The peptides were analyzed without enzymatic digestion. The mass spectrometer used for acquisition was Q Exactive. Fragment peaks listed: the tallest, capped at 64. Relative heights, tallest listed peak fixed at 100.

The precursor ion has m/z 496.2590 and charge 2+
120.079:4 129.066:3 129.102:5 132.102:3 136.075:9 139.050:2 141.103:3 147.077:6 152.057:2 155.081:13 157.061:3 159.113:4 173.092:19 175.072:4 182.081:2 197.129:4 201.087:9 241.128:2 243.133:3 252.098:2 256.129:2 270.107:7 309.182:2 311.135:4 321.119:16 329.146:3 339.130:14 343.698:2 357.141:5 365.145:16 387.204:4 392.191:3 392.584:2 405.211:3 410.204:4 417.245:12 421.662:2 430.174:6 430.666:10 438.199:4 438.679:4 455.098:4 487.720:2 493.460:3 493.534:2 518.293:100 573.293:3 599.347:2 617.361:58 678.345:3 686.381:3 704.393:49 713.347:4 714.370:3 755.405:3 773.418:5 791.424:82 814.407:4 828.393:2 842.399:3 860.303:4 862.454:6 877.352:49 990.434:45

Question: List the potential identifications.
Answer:
1. EASSVTREL - high, 99%

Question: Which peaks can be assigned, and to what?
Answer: 132.102 is y1 | 417.245 is y3 | 518.293 is y4 | 617.361 is y5 | 309.182 is y5²⁺ | 704.393 is y6 | 791.424 is y7 | 862.454 is y8 | 201.087 is b2 | 243.133 is y2-H2O | 599.347 is y5-H2O | 686.381 is y6-H2O | 343.698 is y6-H2O²⁺ | 773.418 is y7-H2O | 270.107 is b3-H2O | 357.141 is b4-H2O | 842.399 is b8-H2O | 173.092 is a2 | 147.077 is internal-SS-CO | 157.061 is internal-SS-H2O | 175.072 is internal-SS